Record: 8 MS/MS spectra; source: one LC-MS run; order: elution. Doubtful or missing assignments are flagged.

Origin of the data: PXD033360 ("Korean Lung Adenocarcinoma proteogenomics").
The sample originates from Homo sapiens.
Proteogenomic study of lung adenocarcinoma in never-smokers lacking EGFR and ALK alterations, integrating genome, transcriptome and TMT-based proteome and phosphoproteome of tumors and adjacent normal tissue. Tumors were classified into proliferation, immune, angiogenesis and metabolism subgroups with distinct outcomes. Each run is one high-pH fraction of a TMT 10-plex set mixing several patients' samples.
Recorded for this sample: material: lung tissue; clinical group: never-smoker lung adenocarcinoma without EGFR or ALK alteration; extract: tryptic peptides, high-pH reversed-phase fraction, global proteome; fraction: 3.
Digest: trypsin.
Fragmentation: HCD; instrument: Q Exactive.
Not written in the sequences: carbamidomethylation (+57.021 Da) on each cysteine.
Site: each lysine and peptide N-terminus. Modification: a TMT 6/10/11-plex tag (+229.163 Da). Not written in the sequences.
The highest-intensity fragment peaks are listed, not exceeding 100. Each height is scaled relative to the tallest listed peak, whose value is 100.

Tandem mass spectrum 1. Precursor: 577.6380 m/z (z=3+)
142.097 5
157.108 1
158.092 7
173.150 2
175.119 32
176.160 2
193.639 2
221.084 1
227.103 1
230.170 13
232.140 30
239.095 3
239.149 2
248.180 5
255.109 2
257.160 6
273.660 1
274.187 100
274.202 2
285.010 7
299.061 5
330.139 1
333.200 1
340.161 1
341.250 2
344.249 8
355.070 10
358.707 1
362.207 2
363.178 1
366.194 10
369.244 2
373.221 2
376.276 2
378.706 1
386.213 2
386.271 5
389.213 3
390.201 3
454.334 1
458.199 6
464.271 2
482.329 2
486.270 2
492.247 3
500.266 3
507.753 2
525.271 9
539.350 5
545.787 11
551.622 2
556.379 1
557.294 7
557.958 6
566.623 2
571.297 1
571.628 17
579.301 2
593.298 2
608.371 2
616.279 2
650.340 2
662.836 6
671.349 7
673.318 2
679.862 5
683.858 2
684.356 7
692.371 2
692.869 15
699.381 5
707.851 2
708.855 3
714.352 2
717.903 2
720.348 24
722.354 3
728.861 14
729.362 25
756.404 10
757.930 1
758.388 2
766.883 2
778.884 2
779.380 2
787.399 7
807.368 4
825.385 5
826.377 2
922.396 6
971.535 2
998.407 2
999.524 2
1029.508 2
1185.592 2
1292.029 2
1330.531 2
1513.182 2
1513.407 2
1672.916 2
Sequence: RLGCGPEGERDVR picked at isotope +1 (99%)
Intensity explained: 57%
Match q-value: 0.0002
Measured neutral mass: 1729.892 Da (M+1 peak)
Fragment matches: 157.108: y_1-H2O, 158.092: y_1-NH3, 175.119: y_1, 193.639: b_1 2+, 227.103: internal-PE, 230.170: cleaved tag, 257.160: y_2-NH3, 274.187: y_2, 358.707: b_4 2+, 366.194: y_6 2+, 378.706: b_5-NH3 2+, 386.271: b_1, 389.213: y_3, 458.199: internal-GERD, 482.329: b_2-NH3, 500.266: b_7 2+, 507.753: y_9 2+, 539.350: b_3-NH3, 556.379: b_3, 571.297: precursor-H2O 3+, 571.628: precursor-NH3 3+, 593.298: b_9 2+, 616.279: y_11 2+, 662.836: b_10-NH3 2+, 671.349: b_10 2+, 699.381: b_4-NH3, 714.352: y_6-NH3, 720.348: b_11-NH3 2+, 728.861: b_11 2+, 729.362: b_11 2+ iso1, 756.404: b_5-NH3, 971.535: a_7, 999.524: b_7, 1185.592: b_9

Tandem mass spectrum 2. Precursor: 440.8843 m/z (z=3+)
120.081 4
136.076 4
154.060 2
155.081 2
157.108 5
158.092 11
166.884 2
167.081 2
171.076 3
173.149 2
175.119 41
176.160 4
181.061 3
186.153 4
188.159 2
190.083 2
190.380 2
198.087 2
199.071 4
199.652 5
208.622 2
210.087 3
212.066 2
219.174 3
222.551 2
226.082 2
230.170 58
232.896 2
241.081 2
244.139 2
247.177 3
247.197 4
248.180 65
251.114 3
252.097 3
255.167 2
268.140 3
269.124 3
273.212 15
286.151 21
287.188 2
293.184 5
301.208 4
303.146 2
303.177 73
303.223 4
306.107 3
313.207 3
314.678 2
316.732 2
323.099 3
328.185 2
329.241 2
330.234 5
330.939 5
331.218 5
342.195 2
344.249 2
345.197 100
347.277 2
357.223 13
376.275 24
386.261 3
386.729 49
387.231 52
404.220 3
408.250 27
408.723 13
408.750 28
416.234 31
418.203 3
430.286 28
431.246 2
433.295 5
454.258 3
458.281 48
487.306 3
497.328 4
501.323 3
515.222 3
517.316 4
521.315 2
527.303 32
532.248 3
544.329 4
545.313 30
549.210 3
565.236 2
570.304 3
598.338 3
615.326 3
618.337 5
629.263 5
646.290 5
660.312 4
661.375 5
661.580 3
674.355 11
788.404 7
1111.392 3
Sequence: DLSENNDQR picked at isotope +1 (99%)
Intensity explained: 48%
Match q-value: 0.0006
Measured neutral mass: 1319.631 Da (M+1 peak)
Fragment matches: 157.108: y_1-H2O, 158.092: y_1-NH3, 175.119: y_1, 230.170: cleaved tag, 286.151: y_2-NH3, 303.177: y_2, 345.197: b_1, 418.203: y_3, 430.286: a_2, 458.281: b_2, 515.222: y_4-NH3, 517.316: a_3, 527.303: b_3-H2O, 532.248: y_4, 545.313: b_3, 629.263: y_5-NH3, 646.290: y_5, 674.355: b_4, 788.404: b_5

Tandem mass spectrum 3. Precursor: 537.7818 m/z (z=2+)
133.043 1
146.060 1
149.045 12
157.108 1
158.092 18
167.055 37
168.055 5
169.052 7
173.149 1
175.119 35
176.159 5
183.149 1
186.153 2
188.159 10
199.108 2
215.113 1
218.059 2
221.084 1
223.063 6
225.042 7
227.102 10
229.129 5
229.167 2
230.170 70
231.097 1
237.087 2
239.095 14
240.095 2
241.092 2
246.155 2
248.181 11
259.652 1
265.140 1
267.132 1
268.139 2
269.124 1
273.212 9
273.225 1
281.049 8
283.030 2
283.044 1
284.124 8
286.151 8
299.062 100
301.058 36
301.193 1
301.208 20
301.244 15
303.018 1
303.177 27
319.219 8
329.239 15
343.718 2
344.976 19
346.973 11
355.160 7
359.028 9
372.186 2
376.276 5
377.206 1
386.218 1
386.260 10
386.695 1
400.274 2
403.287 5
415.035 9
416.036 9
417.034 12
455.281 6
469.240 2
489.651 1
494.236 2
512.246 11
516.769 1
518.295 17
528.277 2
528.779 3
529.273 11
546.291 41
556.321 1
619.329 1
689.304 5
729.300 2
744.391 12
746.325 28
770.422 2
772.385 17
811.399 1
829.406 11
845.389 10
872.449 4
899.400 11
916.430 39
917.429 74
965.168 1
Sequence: VGCPEGAR (98%)
Error: -0.0 ppm
Intensity explained: 40%
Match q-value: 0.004
Measured neutral mass: 1073.549 Da
Peptide ends: one end was not made by the enzyme
Fragment matches: 133.043: immonium C(cam), 157.108: y_1-H2O, 158.092: y_1-NH3, 175.119: y_1, 229.129: y_2-NH3, 230.170: cleaved tag, 246.155: y_2, 265.140: y_5 2+, 284.124: internal-PEG, 286.151: y_3-NH3, 301.244: a_1, 303.177: y_3, 329.239: b_1, 355.160: internal-PEGA, 386.260: b_2, 512.246: y_5-NH3, 518.295: a_3, 528.277: b_3-H2O, 528.779: precursor-H2O 2+, 529.273: y_5, 546.291: b_3, 689.304: y_6, 729.300: y_7-NH3, 744.391: a_5, 746.325: y_7, 772.385: b_5, 811.399: b_6-H2O, 829.406: b_6

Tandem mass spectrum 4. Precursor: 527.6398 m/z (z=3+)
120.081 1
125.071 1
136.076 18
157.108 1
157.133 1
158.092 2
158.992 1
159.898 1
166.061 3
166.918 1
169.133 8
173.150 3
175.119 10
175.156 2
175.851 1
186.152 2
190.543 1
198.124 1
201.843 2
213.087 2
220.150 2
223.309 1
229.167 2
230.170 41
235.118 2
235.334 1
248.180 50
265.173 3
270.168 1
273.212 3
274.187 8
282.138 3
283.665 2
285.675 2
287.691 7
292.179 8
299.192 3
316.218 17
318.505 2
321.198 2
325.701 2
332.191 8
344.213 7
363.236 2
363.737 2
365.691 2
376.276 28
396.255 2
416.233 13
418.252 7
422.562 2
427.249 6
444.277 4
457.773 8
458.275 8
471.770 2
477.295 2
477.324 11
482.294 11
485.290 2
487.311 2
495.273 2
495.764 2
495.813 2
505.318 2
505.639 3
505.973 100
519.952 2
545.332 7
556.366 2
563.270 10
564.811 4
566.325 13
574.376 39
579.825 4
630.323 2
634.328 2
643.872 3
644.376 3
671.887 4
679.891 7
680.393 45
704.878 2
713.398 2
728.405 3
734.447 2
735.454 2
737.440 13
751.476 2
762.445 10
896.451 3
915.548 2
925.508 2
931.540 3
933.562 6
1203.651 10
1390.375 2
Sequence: NM[Oxidation]RPVYPTK picked at isotope +1 (99%)
Intensity explained: 47%
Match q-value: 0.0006
Measured neutral mass: 1579.898 Da (M+1 peak)
Fragment matches: 136.076: immonium Y, 230.170: cleaved tag, 287.691: y_3 2+, 316.218: a_1, 344.213: b_1, 376.276: y_1, 427.249: b_2-CH4SO, 458.275: y_6-H2O 2+, 477.324: y_2, 505.973: precursor-CH4SO 3+, 545.332: y_7 2+, 556.366: y_3-H2O, 574.376: y_3, 630.323: b_3-NH3, 737.440: y_4, 915.548: y_6-H2O, 933.562: y_6

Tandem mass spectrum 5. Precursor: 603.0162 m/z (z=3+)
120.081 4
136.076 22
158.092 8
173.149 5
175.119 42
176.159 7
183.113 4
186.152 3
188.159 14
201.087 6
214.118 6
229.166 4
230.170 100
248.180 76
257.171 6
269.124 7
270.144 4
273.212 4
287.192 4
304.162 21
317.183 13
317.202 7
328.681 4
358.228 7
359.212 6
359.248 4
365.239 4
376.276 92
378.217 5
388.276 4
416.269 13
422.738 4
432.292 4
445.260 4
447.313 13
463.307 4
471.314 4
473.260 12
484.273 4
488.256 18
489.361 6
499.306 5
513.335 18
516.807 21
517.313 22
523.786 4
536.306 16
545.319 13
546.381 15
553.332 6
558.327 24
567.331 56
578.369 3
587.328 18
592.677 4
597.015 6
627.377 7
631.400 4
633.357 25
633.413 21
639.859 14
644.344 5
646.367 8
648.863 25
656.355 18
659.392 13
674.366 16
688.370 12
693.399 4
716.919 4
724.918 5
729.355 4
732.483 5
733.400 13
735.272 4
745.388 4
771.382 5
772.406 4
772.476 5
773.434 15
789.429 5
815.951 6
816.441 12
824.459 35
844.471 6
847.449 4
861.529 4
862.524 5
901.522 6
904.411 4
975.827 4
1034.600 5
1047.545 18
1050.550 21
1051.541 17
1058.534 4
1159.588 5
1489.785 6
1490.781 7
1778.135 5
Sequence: EEVTTREVSGIK picked at isotope +1 (99%)
Intensity explained: 27%
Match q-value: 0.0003
Measured neutral mass: 1806.027 Da (M+1 peak)
Fragment matches: 230.170: cleaved tag, 358.228: y_5-NH3 2+, 359.212: b_1, 359.248: y_1-NH3, 376.276: y_1, 473.260: b_6 2+, 488.256: b_2, 489.361: y_2, 546.381: y_3, 587.328: b_3, 597.015: precursor-NH3 3+, 633.413: y_4, 688.370: b_4, 732.483: y_5, 789.429: b_5, 861.529: y_6

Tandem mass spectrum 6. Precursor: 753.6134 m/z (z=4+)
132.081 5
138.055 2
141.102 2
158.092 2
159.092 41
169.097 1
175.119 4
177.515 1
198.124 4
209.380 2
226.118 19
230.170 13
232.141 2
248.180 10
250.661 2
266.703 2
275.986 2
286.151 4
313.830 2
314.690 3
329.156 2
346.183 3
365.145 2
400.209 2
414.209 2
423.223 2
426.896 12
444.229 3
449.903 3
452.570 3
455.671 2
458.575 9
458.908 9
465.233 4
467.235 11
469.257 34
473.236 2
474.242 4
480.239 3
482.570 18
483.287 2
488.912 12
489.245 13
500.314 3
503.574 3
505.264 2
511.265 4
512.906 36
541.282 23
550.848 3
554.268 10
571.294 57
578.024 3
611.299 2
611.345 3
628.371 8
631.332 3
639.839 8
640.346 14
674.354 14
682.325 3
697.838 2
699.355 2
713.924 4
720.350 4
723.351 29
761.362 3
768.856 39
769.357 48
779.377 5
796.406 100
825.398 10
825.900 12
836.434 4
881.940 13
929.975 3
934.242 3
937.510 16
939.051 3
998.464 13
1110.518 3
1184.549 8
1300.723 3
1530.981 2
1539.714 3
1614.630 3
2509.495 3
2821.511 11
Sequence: NRQPPDSGPM[Oxidation]CDLLWSDPQPQNGR picked at isotope +1 (80%) / NRQPPDSGP[Oxidation]MCDLLWSDPQPQNGR picked at isotope +1 (10%)
Measured neutral mass: 3010.424 Da (M+1 peak)
Fragment matches, taking the likeliest candidate: 158.092: y_1-NH3, 159.092: immonium W, 175.119: y_1, 198.124: internal-QP-CO, 226.118: internal-QP, 230.170: cleaved tag, 232.141: y_2, 250.661: b_2 2+, 286.151: y_5 2+, 314.690: b_3 2+, 329.156: y_3-NH3, 346.183: y_3, 469.257: b_6 2+, 474.242: y_4, 483.287: b_2-NH3, 500.314: b_2, 541.282: b_8 2+, 554.268: y_5-NH3, 571.294: y_5, 611.345: b_3-NH3, 628.371: b_3, 682.325: y_6-NH3, 699.355: y_6, 779.377: y_7-NH3, 796.406: y_7, 937.510: b_6, 998.464: y_9, 1184.549: y_10

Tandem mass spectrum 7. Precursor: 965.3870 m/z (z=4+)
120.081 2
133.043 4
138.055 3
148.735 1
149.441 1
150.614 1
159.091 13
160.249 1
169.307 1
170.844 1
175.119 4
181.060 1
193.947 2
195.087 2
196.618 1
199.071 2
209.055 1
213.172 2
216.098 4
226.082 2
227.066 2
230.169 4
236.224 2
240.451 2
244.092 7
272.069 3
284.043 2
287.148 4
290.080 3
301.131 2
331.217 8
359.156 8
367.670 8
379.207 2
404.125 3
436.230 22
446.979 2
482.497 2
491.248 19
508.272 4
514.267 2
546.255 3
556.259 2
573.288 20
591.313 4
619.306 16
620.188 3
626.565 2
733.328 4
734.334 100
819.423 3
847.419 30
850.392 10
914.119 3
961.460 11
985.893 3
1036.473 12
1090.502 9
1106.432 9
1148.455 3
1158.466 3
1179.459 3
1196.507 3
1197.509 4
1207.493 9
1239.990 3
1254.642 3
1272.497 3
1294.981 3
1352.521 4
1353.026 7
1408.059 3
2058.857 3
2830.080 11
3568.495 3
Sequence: TCQDINECETTN[Deamidated]ECREDEM[Oxidation]CWNYHGGFR picked at isotope +1 (75%) / TCQDINECETTNECREDEM[Oxidation]CWNYHGGFR picked at isotope +2 (15%)
Measured neutral mass: 3857.519 Da (M+1 peak)
Fragment matches, taking the likeliest candidate: 120.081: immonium F, 133.043: immonium C(cam), 159.091: immonium W, 175.119: y_1, 195.087: internal-HG, 216.098: internal-QD-CO, 230.169: cleaved tag, 244.092: internal-QD, 272.069: internal-EC-H2O, 287.148: y_5 2+, 290.080: internal-EC, 301.131: internal-WN, 331.217: b_1, 379.207: y_3, 404.125: internal-CQD, 436.230: y_4, 491.248: b_2, 556.259: y_5-NH3, 573.288: y_5, 591.313: a_3, 619.306: b_3, 734.334: b_4, 819.423: a_5, 847.419: b_5, 850.392: y_7, 961.460: b_6, 1036.473: y_8, 1090.502: b_7, 1179.459: b_26 3+, 1196.507: y_9, 1197.509: y_9 iso1

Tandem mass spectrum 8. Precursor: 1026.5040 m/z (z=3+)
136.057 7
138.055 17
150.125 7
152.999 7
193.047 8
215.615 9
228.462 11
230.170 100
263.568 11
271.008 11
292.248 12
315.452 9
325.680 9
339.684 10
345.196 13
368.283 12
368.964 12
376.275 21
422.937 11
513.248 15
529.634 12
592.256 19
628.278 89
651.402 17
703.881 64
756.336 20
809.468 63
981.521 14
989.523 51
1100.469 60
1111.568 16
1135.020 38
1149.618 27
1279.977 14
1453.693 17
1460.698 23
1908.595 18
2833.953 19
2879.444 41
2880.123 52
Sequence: DGE[Dehydrated]DQTQDTELVETRPAGDGTFQK (35%)
Measured neutral mass: 3076.490 Da
Fragment matches: 230.170: cleaved tag, 345.196: b_1, 376.275: y_1, 513.248: b_3, 628.278: b_4, 651.402: y_3, 703.881: y_11 2+, 756.336: b_5, 809.468: y_5, 981.521: y_7, 989.523: y_16 2+, 1100.469: b_8, 1135.020: b_19 2+, 1149.618: y_9